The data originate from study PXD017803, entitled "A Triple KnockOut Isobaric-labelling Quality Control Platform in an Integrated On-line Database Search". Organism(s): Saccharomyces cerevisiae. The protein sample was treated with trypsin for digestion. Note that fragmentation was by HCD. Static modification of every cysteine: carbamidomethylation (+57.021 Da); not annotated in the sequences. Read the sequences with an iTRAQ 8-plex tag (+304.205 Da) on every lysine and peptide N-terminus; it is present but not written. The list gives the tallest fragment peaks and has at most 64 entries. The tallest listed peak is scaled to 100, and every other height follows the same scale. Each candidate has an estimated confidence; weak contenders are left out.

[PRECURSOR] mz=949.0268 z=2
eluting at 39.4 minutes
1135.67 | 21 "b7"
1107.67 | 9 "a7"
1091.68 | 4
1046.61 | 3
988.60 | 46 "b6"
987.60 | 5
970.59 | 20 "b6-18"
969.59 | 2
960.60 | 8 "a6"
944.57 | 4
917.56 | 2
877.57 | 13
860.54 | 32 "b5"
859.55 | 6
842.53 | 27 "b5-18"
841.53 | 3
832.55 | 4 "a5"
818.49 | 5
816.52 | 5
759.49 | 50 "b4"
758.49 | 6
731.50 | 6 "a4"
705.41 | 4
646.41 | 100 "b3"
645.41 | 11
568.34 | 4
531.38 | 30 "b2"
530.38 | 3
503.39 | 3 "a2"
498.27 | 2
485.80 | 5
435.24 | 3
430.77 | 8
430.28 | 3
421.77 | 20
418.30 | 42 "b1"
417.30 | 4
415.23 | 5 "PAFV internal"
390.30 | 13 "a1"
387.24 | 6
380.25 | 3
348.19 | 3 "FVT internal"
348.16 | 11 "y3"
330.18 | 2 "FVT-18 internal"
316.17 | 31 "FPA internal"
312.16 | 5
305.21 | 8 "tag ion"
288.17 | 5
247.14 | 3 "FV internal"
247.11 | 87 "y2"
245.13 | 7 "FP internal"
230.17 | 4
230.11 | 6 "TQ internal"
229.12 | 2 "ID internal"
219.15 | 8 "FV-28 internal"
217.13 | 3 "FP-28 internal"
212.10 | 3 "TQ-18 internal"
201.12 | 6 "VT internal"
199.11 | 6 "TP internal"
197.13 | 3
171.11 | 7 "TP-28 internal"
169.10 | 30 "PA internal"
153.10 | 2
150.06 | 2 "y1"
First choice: LIDLTQFPAFVTPM
Confidence in the match: near certain
Modifications: only the fixed ones
Chemical formula: C83[13C]7H141N18[15N]O23S
Precursor mass error: +0.9 ppm
Bond coverage: 10 of 13
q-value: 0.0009
From protein: Pyruvate decarboxylase isozyme 1 (PDC1, P06169)
Location: 234-247
Organism: Saccharomyces cerevisiae
Stretches of unproven order: P8-V11